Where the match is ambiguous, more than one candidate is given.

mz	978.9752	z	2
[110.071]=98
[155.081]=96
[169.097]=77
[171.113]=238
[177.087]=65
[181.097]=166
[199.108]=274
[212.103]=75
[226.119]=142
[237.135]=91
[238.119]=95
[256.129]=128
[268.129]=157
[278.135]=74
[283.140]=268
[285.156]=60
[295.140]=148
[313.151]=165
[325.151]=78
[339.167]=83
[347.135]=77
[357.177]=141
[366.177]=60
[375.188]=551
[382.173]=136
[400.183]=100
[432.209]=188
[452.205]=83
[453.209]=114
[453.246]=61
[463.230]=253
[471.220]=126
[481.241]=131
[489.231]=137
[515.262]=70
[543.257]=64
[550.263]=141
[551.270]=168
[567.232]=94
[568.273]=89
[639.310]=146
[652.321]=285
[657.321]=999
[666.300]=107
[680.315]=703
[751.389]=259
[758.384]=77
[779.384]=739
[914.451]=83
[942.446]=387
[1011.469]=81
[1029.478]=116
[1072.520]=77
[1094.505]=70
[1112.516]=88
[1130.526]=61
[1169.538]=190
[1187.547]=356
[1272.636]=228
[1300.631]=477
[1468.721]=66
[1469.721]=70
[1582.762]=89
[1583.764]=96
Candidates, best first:
1) IDAGWHVYSTGLPAGGPTSA (0.99)
Modified residues: none | Molecular formula: C88H129N23O28 | Mass error: -1.0 ppm | Intensity explained: 82% | Specificity: one end was not made by the enzyme | Stretches of unproven order: I1-G4, P13-A14, S19-A20
Labelled peaks: immonium H (110.071); internal-GP (155.081); internal-PA (169.097); internal-GL (171.113); y2 (177.087); internal-PT-H2O (181.097); internal-PT (199.108); internal-GGP (212.103); internal-PAG (226.119); internal-HV (237.135); internal-GPT-H2O (238.119); internal-GPT (256.129); y3 (278.135); internal-PAGG (283.140); internal-GGPT (313.151); b4-H2O (339.167); b4 (357.177); y4 (375.188); y5 (432.209); internal-AGWH (452.205); y6-H2O (471.220); internal-PAGGPT (481.241); y6 (489.231); a5 (515.262); b5 (543.257); y8-H2O (639.310); a6 (652.321); y8 (657.321); b6 (680.315); a7 (751.389); b7 (779.384); a8 (914.451); b8 (942.446); b9-H2O (1011.469); b9 (1029.478); b10-H2O (1112.516); b10 (1130.526); b11-H2O (1169.538); b11 (1187.547); a12 (1272.636); b12 (1300.631); b14 (1468.721); b14 isotope (1469.721); b16 (1582.762); b16 isotope (1583.764)

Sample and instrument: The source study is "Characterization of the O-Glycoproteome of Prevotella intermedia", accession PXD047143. The sample derives from Prevotella intermedia ATCC 25611 = DSM 20706. Experimental condition: strain: ATCC 25611. The protein sample was treated with trypsin for digestion. The peptides were measured on Orbitrap Fusion Lumos.